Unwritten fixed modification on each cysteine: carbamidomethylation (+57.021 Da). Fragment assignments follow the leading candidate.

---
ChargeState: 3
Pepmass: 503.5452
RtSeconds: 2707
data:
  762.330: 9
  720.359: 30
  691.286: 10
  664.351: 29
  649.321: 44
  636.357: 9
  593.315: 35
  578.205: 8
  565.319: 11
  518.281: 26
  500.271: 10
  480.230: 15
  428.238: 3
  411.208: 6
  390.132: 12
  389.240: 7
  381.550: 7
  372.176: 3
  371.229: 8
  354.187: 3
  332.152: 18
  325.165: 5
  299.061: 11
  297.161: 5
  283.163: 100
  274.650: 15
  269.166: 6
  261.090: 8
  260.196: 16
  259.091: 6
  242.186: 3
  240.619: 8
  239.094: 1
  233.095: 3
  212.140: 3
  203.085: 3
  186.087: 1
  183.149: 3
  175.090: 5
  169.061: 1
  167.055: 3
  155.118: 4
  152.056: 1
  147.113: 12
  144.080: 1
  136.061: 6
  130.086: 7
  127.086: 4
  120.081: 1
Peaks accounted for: 649.321 = y(5) | 720.359 = y(6) | 518.281 = y(4) | 260.196 = y(2) | 147.113 = y(1) | 390.132 = internal-MEE | 691.286 = b(6)-H3PO4 | 500.271 = y(4)-H2O | 762.330 = b(7)-H3PO4 | 371.229 = y(3)-H2O | 578.205 = b(5)-H3PO4 | 130.086 = y(1)-NH3 | 389.240 = y(3) | 411.208 = b(4)-H3PO4 | 325.165 = y(5)^2 | 354.187 = b(3)-H3PO4 | 242.186 = y(2)-H2O | 372.176 = internal-EEL
Best match: S(ph)RQGS(ph)LAMEELK (0.99)
PTMs: phosphorylation on S1 and phosphorylation on S5; Chemical formula: C55H99N17O26P2S; Precursor mass error: -0.4 ppm; Backbone bonds with an ion: 6 of 11; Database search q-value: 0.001; Source protein: Leukosialin (SPN, P16150); Residues: 351-362; Protein's organism: Homo sapiens; Neutral mass: 1507.614 Da; Order not fixed by the main ion series: S1-L6

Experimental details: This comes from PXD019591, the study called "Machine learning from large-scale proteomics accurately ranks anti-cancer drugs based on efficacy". Origin (species): Homo sapiens. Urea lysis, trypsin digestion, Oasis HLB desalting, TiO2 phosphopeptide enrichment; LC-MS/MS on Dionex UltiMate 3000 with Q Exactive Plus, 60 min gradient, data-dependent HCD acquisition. Sample conditions: material: cancer cell line. Proteins were subjected to digestion with trypsin. Instrument = Q Exactive Plus.